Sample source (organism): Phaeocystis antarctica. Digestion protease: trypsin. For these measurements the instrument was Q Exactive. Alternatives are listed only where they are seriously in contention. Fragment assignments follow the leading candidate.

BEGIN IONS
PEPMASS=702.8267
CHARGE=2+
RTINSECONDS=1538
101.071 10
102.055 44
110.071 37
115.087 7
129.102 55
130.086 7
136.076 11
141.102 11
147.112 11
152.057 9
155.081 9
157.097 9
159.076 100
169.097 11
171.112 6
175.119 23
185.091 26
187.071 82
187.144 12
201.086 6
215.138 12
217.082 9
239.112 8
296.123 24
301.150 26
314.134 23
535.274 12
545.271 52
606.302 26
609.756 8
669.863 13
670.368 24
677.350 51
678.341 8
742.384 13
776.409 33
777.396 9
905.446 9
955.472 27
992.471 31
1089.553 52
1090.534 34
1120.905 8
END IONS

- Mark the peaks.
  102.055 → E immonium
129.102 → y1-18
130.086 → y1-17
147.112 → y1
157.097 → internal-PS-28
159.076 → a2
171.112 → internal-VA
185.091 → internal-PS
187.071 → b2
201.086 → internal-AE
217.082 → internal-SE
296.123 → internal-EPS-18
314.134 → internal-EPS
535.274 → y5
545.271 → y11(2+)
606.302 → y6
677.350 → y7
776.409 → y8
905.446 → y9
992.471 → y10
1089.553 → y11

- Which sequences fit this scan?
  DAEPSEVAASTAEK (confident)

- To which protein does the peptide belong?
  Chromo domain-containing protein (PANT1444_LOCUS17202, A0A7S0HW18), residues 16 to 29.